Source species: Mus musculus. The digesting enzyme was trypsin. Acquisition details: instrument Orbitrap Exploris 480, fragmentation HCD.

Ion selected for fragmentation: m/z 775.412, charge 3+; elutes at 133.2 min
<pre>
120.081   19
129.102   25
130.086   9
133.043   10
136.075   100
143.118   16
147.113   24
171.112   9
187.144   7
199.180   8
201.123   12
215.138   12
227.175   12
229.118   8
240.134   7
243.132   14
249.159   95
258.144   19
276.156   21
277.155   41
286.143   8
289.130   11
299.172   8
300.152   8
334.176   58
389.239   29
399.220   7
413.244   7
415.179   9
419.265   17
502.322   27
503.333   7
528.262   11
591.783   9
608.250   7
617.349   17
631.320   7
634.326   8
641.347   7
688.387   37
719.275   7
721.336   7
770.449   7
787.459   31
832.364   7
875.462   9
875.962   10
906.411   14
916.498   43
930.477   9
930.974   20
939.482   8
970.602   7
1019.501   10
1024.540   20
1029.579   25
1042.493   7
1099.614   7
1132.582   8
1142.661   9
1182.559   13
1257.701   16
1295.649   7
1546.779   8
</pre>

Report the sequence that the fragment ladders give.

Precursor record: m/z 775.412 | charge 3+ | neutral mass 2323.214 Da.

y ions in order from the C-terminus, measured from water plus a proton (19.018):
y1 147.113: +128.095 = K
y2 276.156: +129.043 = E
y3 389.239: +113.083 = L/I
y4 502.322: +113.083 = L/I
y5 617.349: +115.027 = D
y6 688.387: +71.038 = A
y7 787.459: +99.072 = V
y8 916.498: +129.039 = E
y9 1029.579: +113.081 = L/I
y10 1142.661: +113.082 = L/I
y11 1257.701: +115.040 = D
From the last y ion to the whole peptide (MH+): 1066.52 = a gap, not read here

Stepping through the b ions from the N-terminus, beginning from a proton (1.007):
b2 277.155: +276.148 = possibly L/I + Y (order not shown)
b3 334.176: +57.021 = G
b(n) 1182.559: +848.383 = a gap, not read here
b(n) 1295.649: +113.090 = L/I

Joining the ladders at b 334.176 and y 1257.701: 733.35 = a gap, not read here

Combined: <gap 276.148>G<gap 733.35>DLLEVADLLEK. These steps give only the mass of each gap. L = Leu or Ile.

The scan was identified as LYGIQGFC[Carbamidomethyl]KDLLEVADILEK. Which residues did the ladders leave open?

LY weighs 276.147, for the gap of 276.148.
IQGFC[Carbamidomethyl]K weighs 733.358, for the gap of 733.35.
Calculated mass 2323.213 Da; observed 2323.214 Da.

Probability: 0.99
What each peak is: {"Imm-Y": 136.075, "a2+": 249.159, "b3+": 334.176, "y8+": 916.498, "b2+": 277.155, "y6+": 688.387, "y7+": 787.459, "y3+": 389.239, "y4+": 502.322, "y9+": 1029.579, "y1-H2O+": 129.102, "y1+": 147.113, "y2+": 276.156, "y16-NH3++": 930.974, "y18++": 1024.540, "Imm-F": 120.081, "y2-H2O+": 258.144, "y5+": 617.349, "y11+": 1257.701, "int GI-CO": 143.118, "int LE": 243.132, "b10+": 1182.559, "int LE-CO": 215.138, "int LL": 227.175, "int DL-CO": 201.123, "y15++ isotope": 875.962, "Imm-C(cam)": 133.043, "y1-NH3+": 130.086, "b10++": 591.783, "int GI": 171.112, "y10+": 1142.661, "y15++": 875.462, "y16-H2O++": 930.477, "int EVAD": 415.179, "int LL-CO": 199.180, "y16++": 939.482, "int DL": 229.118, "int GIQ": 299.172, "b11+": 1295.649, "int VADI": 399.220}